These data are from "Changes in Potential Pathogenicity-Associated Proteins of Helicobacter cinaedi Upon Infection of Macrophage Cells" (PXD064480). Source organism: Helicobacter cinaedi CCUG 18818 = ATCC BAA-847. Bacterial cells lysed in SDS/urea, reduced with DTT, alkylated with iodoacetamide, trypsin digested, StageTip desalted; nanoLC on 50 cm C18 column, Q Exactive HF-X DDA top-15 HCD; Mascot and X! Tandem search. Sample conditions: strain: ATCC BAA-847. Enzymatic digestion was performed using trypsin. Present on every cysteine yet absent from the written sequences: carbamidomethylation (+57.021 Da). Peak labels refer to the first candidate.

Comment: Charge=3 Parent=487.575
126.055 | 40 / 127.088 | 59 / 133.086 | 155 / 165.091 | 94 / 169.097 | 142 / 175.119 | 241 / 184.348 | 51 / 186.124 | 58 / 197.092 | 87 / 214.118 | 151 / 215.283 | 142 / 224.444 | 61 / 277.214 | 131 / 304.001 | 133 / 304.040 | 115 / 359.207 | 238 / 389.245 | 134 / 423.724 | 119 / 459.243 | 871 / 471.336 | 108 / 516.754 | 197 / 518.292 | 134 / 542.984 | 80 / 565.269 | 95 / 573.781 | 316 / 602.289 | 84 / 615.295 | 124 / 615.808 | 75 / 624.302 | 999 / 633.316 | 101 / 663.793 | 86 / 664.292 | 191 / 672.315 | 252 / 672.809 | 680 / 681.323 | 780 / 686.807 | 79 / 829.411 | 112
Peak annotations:
- 175.119: y1
- 518.292: y4
- 633.316: y5
- 423.724: y7(2+)
- 459.243: y8(2+)
- 516.754: y9(2+)
- 573.781: y10(2+)
- 624.302: y11(2+)
- 681.323: y12(2+)
- 214.118: b2
- 829.411: y7-17
- 565.269: y10-17(2+)
- 615.295: y11-18(2+)
- 672.315: y12-18(2+)
- 672.809: y12-17(2+)
- 197.092: b2-17
- 186.124: a2
Leading candidate: VNTNDAGRDETLR
Est. probability: 0.99
Could also be: -
Molecular formula: C57H97N21O24
Calculated mass: 1459.7015 Da
Share of listed intensity explained: 71%
Cleavages seen: 9 of 12
Observed mass: 1459.703 Da
Stretches of unproven order: G7-R8, E10-L12